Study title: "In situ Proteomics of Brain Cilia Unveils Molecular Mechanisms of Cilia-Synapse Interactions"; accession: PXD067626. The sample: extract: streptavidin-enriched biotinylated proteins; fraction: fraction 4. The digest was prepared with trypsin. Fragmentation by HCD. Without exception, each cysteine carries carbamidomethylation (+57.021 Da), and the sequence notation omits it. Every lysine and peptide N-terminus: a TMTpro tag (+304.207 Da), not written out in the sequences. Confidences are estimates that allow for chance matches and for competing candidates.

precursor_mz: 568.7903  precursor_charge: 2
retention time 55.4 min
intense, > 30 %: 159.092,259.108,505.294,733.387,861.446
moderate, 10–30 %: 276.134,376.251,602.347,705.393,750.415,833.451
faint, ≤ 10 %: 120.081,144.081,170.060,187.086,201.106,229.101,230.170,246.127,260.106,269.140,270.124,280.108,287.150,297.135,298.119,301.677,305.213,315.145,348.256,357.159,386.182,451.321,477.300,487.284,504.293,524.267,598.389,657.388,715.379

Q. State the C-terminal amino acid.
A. A, that is, alanine.

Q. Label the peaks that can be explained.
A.
m/z 276.134: y2
m/z 376.251: b1
m/z 505.294: b2
m/z 602.347: b3
m/z 733.387: b4
m/z 861.446: b5
m/z 386.182: y3-H2O
m/z 487.284: b2-H2O
m/z 715.379: b4-H2O
m/z 348.256: a1
m/z 477.300: a2
m/z 705.393: a4
m/z 833.451: a5
m/z 201.106: internal PM-CO
m/z 229.101: internal PM
m/z 260.106: internal MQ
m/z 287.150: internal QW-CO
m/z 315.145: internal QW
m/z 357.159: internal PMQ
m/z 159.092: imm(W)
m/z 305.213: tag ion

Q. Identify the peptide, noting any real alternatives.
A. AEPMQWA
Match probability: 0.95
Other contenders: none close

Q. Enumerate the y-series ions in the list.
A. y2.

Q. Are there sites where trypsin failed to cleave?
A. There are none.

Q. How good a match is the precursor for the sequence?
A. That is an error of +0.3 ppm, since the calculated m/z is 568.7901.

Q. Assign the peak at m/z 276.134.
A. Identity of m/z 276.134: y2 - the last 2 residues (WA), charge 1+.